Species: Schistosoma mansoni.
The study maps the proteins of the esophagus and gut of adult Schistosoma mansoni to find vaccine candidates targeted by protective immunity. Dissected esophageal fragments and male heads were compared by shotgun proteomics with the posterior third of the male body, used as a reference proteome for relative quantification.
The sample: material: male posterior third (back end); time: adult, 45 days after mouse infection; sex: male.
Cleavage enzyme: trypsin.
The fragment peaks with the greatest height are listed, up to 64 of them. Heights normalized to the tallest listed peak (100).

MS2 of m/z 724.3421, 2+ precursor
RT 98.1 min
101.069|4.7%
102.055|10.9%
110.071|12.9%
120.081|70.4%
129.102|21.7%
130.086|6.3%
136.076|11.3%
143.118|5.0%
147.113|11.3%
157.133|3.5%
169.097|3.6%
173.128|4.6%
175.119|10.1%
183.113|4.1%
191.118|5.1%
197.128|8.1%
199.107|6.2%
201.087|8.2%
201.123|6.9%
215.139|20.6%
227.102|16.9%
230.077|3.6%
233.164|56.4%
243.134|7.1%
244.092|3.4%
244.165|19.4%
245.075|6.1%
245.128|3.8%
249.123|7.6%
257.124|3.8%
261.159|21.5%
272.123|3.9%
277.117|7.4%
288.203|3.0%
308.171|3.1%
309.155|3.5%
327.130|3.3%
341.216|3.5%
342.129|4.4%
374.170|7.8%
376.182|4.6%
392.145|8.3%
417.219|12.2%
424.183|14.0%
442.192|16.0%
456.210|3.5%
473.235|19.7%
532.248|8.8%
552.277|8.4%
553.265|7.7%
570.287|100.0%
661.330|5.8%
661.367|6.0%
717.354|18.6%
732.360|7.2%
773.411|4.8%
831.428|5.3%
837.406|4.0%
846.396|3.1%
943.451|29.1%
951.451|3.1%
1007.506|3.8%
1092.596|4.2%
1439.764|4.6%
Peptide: LFEDPEFPPNDK - 0.99
Modified residues: none
Calculated mass: 1446.6667 Da
Matched intensity: 67%
Measured neutral mass: 1446.670 Da
Residues the ladder does not order: L1-F2, E3-D4, N10-D11
Peak labels:
mz,ion
102.06,immonium E
120.08,immonium F
129.10,y1-H2O
130.09,y1-NH3
147.11,y1
199.11,internal-PE-CO
227.10,internal-PE
230.08,internal-ND
233.16,a2
245.08,internal-ED
245.13,internal-FP
249.12,internal-FE-CO
261.16,b2
277.12,internal-FE
309.16,internal-PPN
327.13,internal-PND
342.13,internal-EDP
374.17,internal-PEF
376.18,y3
392.15,internal-FED
424.18,internal-PPND
456.21,y4-NH3
473.24,y4
552.28,y5-H2O
553.27,y5-NH3
570.29,y5
717.35,y6
846.40,y7
943.45,y8